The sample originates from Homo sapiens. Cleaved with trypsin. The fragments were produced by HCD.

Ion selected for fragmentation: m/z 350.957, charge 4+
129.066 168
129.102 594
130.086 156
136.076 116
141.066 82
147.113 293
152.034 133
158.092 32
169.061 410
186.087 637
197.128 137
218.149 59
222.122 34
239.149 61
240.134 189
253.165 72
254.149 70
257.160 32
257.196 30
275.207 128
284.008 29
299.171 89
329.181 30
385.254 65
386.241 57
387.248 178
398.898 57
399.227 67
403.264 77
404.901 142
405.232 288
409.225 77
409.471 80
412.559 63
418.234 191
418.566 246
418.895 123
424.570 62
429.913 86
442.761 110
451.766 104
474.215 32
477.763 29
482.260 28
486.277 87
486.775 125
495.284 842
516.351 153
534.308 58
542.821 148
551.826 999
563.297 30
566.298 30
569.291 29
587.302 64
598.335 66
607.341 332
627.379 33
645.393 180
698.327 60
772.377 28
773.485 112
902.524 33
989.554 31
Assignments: 147.113 y1 +K, 275.207 y2 +K, 403.264 y3 +Q, 516.351 y4 +I, 645.393 y5 +E, 773.485 y6 +K, 387.248 y6 2+, 902.524 y7 +E, 451.766 y7 2+, 989.554 y8 +S, 495.284 y8 2+, 551.826 y9 2+ +L, 429.913 y11 3+ +GQ, 299.171 b3 +IGQ, 129.102 y1-H2O, 130.086 y1-NH3, 257.196 y2-H2O, 385.254 y3-H2O, 386.241 y3-NH3, 627.379 y5-H2O, 442.761 y7-H2O 2+, 486.277 y8-H2O 2+, 486.775 y8-NH3 2+, 542.821 y9-H2O 2+, 607.341 y10-NH3 2+, 482.260 b5-NH3, 158.092 internal-GQ-CO, 186.087 internal-GQ, 257.160 internal-QK, 329.181 internal-QLS, 474.215 internal-SEKE
Candidates, best first: {"IGQLSEKEIQKK": "99%"}
Chemical formula: C61H109N17O20
Share of listed intensity explained: 64%
Backbone bonds with an ion: 10 of 11
From protein: Nexilin (NEXN, Q0ZGT2)
Protein positions: 455-466
Protein's organism: Homo sapiens
Precursor neutral mass: 1399.799 Da